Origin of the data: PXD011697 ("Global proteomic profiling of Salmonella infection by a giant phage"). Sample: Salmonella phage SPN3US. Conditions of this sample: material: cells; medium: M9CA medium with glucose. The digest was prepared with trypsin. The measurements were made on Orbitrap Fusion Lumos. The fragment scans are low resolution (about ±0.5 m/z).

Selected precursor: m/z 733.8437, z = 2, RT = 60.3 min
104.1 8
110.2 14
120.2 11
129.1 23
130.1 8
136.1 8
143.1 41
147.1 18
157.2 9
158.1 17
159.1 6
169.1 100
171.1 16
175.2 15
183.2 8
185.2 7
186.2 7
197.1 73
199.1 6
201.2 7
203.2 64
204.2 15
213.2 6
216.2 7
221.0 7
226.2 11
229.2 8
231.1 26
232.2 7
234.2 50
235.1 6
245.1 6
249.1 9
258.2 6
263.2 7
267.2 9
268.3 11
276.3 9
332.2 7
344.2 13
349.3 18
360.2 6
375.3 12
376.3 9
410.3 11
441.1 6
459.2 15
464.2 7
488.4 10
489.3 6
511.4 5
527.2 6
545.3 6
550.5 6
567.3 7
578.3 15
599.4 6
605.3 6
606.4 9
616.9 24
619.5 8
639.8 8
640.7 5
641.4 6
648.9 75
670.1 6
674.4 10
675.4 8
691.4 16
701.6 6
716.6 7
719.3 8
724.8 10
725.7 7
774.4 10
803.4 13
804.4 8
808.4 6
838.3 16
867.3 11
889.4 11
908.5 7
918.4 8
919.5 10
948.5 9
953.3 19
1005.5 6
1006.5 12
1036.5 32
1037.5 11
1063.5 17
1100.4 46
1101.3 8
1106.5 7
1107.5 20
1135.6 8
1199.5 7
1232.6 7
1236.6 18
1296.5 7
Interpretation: AVPVFDM[+15.9949]LNDN[+0.9840]SK (confidence 99%)
Modified residues: oxidation on M7 and deamidation on N11
Precursor mass error: -2.1 ppm
Intensity explained: 32%
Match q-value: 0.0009
From protein: Uncharacterized protein (SPN3US_0038, G5DED1)
Position in protein: 97-109
Precursor neutral mass: 1465.673 Da
Order not fixed by the main ion series: A1-V2, D10-N11
Fragment assignments:
- y11^2, 648.9
- y2, 234.2
- y9, 1100.4
- a2, 143.1
- y1-H2O, 129.1
- y8, 953.3
- y1, 147.1
- b4-H2O or y3, 349.3
- b2, 171.1
- y7, 838.3
- y6, 691.4
- y5, 578.3
- b8, 889.4
- b3, 268.3
- imm(F), 120.2
- y6-NH3, 674.4
- precursor-H2O^2, 724.8
- y9+i, 1101.3
- y10, 1199.5
- y4, 464.2
- y2-H2O, 216.2
- y3-NH3, 332.2